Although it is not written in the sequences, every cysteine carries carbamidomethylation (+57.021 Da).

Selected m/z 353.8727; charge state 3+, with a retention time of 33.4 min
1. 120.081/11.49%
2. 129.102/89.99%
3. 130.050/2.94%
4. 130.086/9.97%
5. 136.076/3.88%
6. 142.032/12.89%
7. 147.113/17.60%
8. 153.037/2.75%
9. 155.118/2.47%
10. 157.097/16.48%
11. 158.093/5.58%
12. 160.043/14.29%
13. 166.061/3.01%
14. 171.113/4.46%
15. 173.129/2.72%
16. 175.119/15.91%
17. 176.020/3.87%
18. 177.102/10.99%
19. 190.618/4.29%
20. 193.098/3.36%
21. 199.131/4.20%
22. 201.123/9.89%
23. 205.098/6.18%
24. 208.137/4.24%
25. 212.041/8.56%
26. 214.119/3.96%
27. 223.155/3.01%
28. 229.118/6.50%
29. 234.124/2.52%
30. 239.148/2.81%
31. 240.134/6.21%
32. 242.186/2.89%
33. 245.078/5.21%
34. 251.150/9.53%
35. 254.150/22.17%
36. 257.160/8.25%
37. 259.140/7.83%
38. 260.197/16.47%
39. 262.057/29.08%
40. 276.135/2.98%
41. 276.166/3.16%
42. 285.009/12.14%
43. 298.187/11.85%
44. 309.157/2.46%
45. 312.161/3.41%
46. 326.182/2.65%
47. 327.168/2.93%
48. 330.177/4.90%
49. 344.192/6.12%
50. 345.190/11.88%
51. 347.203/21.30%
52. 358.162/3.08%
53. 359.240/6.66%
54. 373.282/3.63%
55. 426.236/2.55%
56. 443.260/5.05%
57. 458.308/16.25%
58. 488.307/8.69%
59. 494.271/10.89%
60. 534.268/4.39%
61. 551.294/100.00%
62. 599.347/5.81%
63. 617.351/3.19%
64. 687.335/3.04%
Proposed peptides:
1) KQSVEDILK - 99%
Modified residues: none
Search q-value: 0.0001
Protein: Phosphoglucomutase-1 (PGM1, P36871)
Organism: Homo sapiens
Order not shown by the fragments: K1-Q2
Identified fragments: y1 (147.113) | y2 (260.197) | y3 (373.282) | y4 (488.307) | y5 (617.351) | b2 (257.160) | b3 (344.192) | b4 (443.260) | b6 (687.335) | y1-H2O (129.102) | y1-NH3 (130.086) | y2-H2O (242.186) | y5-H2O (599.347) | b2-H2O (239.148) | b2-NH3 (240.134) | b2-H2O^2+ (120.081) | b3-H2O (326.182) | b3-NH3 (327.168) | b4-NH3 (426.236)

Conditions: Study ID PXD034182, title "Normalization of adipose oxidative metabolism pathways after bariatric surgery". The sample derives from Homo sapiens. Sample conditions: material: subcutaneous abdominal adipose tissue; clinical group: morbid obesity; time: baseline (at surgery). The enzyme used for digestion was trypsin. The spectra come from Q Exactive HF, and fragmentation was by HCD.